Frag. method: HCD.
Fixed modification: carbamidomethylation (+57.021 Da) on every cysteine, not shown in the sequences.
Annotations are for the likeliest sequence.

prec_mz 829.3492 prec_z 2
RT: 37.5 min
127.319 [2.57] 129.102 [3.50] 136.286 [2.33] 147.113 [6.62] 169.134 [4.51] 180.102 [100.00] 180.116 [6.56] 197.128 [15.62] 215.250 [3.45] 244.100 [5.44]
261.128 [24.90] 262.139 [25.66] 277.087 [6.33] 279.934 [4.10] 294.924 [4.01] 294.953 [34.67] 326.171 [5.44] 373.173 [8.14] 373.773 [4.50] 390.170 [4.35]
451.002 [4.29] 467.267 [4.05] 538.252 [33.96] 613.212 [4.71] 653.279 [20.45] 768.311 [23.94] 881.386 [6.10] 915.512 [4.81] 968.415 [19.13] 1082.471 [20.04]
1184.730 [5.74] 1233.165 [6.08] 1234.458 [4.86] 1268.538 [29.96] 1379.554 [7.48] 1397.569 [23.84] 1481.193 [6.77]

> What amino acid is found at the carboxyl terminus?
K, that is, lysine.

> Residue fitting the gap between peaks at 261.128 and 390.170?
The difference is 129.042, which corresponds to glutamate (E), residue mass 129.043.

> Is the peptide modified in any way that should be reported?
Yes, it has oxidation on M2.

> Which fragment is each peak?
y1 +K at 147.113, y2 +D at 262.139, y4 +FE at 538.252, y5 +D at 653.279, y6 +D at 768.311, y7 +L at 881.386, y8 +S at 968.415, y9 +N at 1082.471, y11 +GE at 1268.538, y12 +E at 1397.569, b2 +LM(ox) at 261.128, b3 +E at 390.170, y1-H2O at 129.102, y3-H2O at 373.173, b2-CH4SO at 197.128, b3-CH4SO at 326.171, b12-NH3 at 1379.554, M(ox)E internal at 277.087

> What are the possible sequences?
LM(ox)EGENSLDDFEDK [0.99]

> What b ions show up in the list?
b2 and b3.

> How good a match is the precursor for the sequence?
That is an error of +0.8 ppm, since the calculated m/z is 829.3485.

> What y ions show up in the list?
y1, y2, y4, y5, y6, y7, y8, y9, y11 and y12.